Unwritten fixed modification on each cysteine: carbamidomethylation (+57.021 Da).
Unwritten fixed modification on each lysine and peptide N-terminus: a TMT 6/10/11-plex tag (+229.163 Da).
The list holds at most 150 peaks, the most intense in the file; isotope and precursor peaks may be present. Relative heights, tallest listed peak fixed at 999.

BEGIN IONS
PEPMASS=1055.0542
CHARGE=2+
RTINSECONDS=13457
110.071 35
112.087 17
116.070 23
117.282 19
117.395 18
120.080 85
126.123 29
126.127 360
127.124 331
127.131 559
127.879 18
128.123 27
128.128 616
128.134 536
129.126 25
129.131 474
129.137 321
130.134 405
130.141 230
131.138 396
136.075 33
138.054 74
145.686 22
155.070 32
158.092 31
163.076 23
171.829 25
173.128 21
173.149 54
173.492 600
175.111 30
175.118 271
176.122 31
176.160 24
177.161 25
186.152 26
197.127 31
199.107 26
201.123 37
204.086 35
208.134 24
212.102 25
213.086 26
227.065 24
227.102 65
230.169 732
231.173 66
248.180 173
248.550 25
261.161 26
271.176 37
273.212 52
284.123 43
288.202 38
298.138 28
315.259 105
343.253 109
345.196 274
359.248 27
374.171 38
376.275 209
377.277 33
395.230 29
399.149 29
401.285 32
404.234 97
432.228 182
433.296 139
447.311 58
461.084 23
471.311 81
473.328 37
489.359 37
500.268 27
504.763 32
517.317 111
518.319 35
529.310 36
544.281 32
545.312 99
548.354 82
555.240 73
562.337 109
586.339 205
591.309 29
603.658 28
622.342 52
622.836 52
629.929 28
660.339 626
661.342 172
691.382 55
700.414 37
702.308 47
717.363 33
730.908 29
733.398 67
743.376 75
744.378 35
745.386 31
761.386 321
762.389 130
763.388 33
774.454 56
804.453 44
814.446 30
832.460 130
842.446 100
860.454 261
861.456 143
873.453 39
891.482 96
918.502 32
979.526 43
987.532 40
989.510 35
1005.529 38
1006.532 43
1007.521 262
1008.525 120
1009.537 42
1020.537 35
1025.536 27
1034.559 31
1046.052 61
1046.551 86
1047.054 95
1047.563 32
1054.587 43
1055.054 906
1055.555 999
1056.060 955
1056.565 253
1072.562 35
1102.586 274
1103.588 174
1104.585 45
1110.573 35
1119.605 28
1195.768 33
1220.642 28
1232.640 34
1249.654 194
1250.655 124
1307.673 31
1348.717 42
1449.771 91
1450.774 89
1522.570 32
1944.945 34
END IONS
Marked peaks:
175.118	y1+ +R
288.202	y2+ +L
401.285	y3+ +I
548.354	y4+ +F
774.454	y6+ +PE
918.502	y8+ +SG
1005.529	y9+ +S
1102.586	y10+ +P
1249.654	y11+ +F
1348.717	y12+ +V
1449.771	y13+ +T
345.196	b1+ +D
432.228	b2+ +S
545.312	b3+ +L
660.339	b4+ +D
761.386	b5+ +T
860.454	b6+ +V
1007.521	b7+ +F
158.092	y1-NH3+
271.176	y2-NH3+
814.446	y7-NH3+
987.532	y9-H2O+
743.376	b5-H2O+
842.446	b6-H2O+
989.510	b7-H2O+
404.234	a2+
517.317	a3+
832.460	a6+
979.526	a7+
1046.052	precursor-H2O++
1055.054	precursor++
173.128	internal SL-CO
199.107	internal PE-CO
201.123	internal SL
227.102	internal PE
261.161	internal FI
284.123	internal GPE
374.171	internal PEF
555.240	internal PSSGPE
112.087	R-NH3 immonium
120.080	F immonium
230.169	tag ion
126.123	reporter
126.127	reporter
127.124	reporter
127.131	reporter
128.123	reporter
128.128	reporter
128.134	reporter
129.126	reporter
129.131	reporter
129.137	reporter
130.134	reporter
130.141	reporter
131.138	reporter
176.122	y1+ M+1
231.173	tag ion M+1
518.319	a3+ M+1
661.342	b4+ M+1
744.378	b5-H2O+ M+1
745.386	b5-H2O+ M+2
762.389	b5+ M+1
763.388	b5+ M+2
861.456	b6+ M+1
1006.532	y9+ M+1
1008.525	b7+ M+1
1009.537	b7+ M+2
1046.551	precursor-H2O++ M+1
1047.054	precursor-H2O++ M+2
1047.563	precursor-H2O++ M+3
1055.555	precursor++ M+1
1056.060	precursor++ M+2
1056.565	precursor++ M+3
1103.588	y10+ M+1
1104.585	y10+ M+2
1250.655	y11+ M+1
1450.774	y13+ M+1
Peptide: DSLDTVFPSSGPEFILR
P(correct): 99%
Modified residues: only the fixed ones | Chemical formula: C93[13C]4H150N21[15N]O30 | Monoisotopic mass: 2108.0993 Da | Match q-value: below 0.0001

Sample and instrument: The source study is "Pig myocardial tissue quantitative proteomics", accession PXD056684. Organism of origin: Sus scrofa domesticus. Sample conditions: strain: Large White; material: myocardial tissue. Cleavage enzyme: trypsin. Instrument: Orbitrap Fusion (fragmentation by HCD).